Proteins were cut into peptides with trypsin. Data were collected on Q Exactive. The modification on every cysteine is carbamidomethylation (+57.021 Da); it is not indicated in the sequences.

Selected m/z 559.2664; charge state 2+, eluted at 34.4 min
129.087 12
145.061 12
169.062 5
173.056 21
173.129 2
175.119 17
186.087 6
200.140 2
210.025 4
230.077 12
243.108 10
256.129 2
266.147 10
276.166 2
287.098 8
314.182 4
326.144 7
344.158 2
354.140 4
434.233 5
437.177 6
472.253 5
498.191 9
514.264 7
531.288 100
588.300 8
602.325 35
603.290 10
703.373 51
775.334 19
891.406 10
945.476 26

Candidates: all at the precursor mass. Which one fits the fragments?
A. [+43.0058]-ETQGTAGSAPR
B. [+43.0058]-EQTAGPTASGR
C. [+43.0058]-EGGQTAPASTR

Final answer: C, [+43.0058]-EGGQTAPASTR. b and y ions matched to peaks: 4 for A, 4 for B and 11 for C.

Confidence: 90%
Annotated peaks:
145.06: a1
173.06: b1
175.12: y1
186.09: int GQ
230.08: b2
243.11: int GGQ
256.13: int PAS
266.15: y5^2+
276.17: y2
287.10: b3
344.16: int GGQT
434.23: y4
498.19: b5-H2O
514.26: y5-NH3
531.29: y5
602.33: y6
703.37: y7
945.48: y10